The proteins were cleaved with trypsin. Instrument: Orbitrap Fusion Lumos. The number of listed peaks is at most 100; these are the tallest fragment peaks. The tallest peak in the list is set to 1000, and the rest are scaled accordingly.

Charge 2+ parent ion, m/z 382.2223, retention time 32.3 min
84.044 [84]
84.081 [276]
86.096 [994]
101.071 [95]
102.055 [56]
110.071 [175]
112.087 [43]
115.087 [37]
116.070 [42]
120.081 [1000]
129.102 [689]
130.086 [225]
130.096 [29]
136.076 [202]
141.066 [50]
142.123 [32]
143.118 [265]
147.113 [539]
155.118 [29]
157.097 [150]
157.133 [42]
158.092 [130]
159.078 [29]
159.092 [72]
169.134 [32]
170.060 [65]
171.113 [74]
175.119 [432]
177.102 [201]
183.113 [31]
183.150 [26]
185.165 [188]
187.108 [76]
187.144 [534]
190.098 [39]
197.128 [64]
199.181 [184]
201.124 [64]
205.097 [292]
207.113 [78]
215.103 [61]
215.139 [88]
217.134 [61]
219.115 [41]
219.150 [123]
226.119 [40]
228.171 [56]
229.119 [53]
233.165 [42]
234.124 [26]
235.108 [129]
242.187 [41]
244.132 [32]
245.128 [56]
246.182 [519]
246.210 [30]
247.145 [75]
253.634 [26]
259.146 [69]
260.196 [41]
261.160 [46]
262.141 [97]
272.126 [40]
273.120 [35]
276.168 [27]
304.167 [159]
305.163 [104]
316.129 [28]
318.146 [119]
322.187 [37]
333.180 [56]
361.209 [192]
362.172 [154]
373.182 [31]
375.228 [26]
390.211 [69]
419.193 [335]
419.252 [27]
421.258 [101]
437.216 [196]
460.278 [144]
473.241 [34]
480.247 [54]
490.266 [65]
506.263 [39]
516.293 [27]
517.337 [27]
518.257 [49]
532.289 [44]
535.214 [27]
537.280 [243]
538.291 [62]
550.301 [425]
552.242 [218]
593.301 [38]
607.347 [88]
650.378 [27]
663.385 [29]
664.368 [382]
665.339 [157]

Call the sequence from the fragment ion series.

Converting the precursor at m/z 382.2223 (2+) to neutral mass gives 762.430 Da.

y series (read from the C-terminus; start 19.018, water plus a proton):
y1 147.113: +128.095 = K
y2 246.182: +99.069 = V
y3 361.209: +115.027 = D
y4 460.278: +99.069 = V
y5 607.347: +147.069 = F
y6 664.368: +57.021 = G
The gap from the last y ion to the whole peptide (MH+) is 99.07, which corresponds to V

Reading from the N-terminal end, the b series starts at a proton (1.007):
b? 157.097: +156.090 = a gap (could be R, or G + V, in either order)
b? 304.167: +147.070 = F
b? 518.257: +214.090 = a gap (could be D + V, in either order)
Delta (MH+ - H2O - last b): 227.17 = a gap (could be K + V, in either order)

The match is VGFVDVK (calculated mass 762.428 Da).

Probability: 99%
Marked peaks:
120.081,Imm-F
129.102,a_2
147.113,y_1
246.182,y_2
664.368,y_6
419.193,int GFVD
84.081,Imm-K-NH3
130.086,y_1-NH3
361.209,y_3
304.167,b_3
362.172,int FVD
157.097,b_2
460.278,y_4
607.347,y_5
490.266,a_5
228.171,y_2-H2O
518.257,b_5
276.168,a_3